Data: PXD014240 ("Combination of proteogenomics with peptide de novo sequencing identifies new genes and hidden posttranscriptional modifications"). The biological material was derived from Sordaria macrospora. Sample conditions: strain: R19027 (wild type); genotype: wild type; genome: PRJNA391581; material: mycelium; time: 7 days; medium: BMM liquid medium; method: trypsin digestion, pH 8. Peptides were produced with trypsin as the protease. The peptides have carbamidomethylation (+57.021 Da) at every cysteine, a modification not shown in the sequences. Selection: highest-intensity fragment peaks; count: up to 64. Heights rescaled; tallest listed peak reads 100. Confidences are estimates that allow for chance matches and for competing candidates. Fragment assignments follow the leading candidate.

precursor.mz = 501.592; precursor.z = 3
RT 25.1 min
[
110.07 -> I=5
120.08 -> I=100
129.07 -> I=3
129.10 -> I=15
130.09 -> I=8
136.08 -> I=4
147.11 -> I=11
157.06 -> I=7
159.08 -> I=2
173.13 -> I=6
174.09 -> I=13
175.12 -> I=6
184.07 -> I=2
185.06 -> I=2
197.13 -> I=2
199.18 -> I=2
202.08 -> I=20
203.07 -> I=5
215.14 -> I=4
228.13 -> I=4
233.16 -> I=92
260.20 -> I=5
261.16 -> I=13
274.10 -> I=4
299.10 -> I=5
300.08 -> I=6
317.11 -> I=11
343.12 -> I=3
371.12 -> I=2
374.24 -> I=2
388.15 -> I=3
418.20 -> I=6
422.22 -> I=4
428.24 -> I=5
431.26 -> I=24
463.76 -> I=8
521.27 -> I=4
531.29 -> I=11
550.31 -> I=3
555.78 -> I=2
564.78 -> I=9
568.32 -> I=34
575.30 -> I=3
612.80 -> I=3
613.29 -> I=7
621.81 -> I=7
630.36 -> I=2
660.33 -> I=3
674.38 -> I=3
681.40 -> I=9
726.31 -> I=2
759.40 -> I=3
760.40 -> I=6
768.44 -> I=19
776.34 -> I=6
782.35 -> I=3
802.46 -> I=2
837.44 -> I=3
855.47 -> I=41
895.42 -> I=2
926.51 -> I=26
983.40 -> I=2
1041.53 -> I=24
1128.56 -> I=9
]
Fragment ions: 110.07 = imm(H), 120.08 = imm(F), 129.10 = y(1)-H2O, 130.09 = y(1)-NH3, 147.11 = y(1), 159.08 = internal-AS, 174.09 = internal-NS-CO, 184.07 = internal-NS-H2O, 185.06 = internal-SD-H2O, 202.08 = internal-NS, 203.07 = internal-SD, 228.13 = internal-IN, 233.16 = a(2), 260.20 = y(2), 261.16 = b(2), 274.10 = internal-SDA, 299.10 = internal-NSD-H2O, 317.11 = internal-NSD, 374.24 = y(3), 388.15 = internal-NSDA, 428.24 = y(8)^2, 431.26 = y(4), 463.76 = y(9)^2, 521.27 = y(10)^2, 555.78 = y(11)-H2O^2, 568.32 = y(5), 612.80 = y(12)-H2O^2, 621.81 = y(12)^2, 681.40 = y(6), 768.44 = y(7), 855.47 = y(8), 926.51 = y(9), 1041.53 = y(10), 1128.56 = y(11)
Shortlist:
  FINSDASSIHGNLK	confident
Modifications: none
Bond coverage: 12 of 13
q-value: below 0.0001
Observed mass: 1501.754 Da
Likely interfering peptide: AGQEEGATVEIGGER/3 at m/z 501.57, with 129.07 = b(2), 175.12 = y(1), 418.20 = y(4), 531.29 = y(5), 660.33 = y(6), 759.40 = y(7)